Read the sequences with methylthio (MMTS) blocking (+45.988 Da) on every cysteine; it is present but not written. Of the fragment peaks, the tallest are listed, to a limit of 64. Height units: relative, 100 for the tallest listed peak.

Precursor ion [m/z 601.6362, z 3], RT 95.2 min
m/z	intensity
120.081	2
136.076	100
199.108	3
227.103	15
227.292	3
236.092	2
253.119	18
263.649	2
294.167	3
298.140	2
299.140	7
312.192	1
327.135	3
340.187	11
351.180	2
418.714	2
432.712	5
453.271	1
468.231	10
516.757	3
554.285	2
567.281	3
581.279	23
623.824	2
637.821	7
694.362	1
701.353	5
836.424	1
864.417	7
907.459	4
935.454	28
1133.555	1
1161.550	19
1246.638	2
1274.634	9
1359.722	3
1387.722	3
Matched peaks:
y2 +YA	253.119
b2 +RH	294.167
b4 +PY	554.285
b5 +F	701.353
b5^2	351.180
b6 +Y	864.417
b6^2	432.712
b7 +A	935.454
b7^2	468.231
b8^2 +P	516.757
b9 +E	1161.550
b9^2	581.279
b10 +L	1274.634
b10^2	637.821
b11 +L	1387.722
b11^2	694.362
a6	836.424
a7	907.459
a9	1133.555
a10	1246.638
a11	1359.722
int(PE-CO)	199.108
int(PE)	227.103
int(APE)	298.140
int(YY-CO)	299.140
int(YY)	327.135
int(PEL)	340.187
int(PELL)	453.271
imm(F)	120.081
imm(Y)	136.076
ID: RHPYFYAPELLYYA (99%)
PTMs: none | Formula: C90H119N19O21 | Monoisotopic mass: 1801.8828 Da | Cleavages seen: 10 of 13 | Precursor neutral mass: 1801.887 Da | Specificity: one end was not made by the enzyme

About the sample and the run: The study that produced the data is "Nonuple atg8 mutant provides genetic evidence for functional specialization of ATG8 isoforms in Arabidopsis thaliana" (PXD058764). Organism(s): Arabidopsis thaliana. Recorded for this sample: strain: Col-0; material: seedlings, 7-day-old; extract: streptavidin pull-down of biotinylated proteins, on-bead trypsin digest. Enzyme: trypsin. These are HCD spectra acquired on Orbitrap Exploris 480.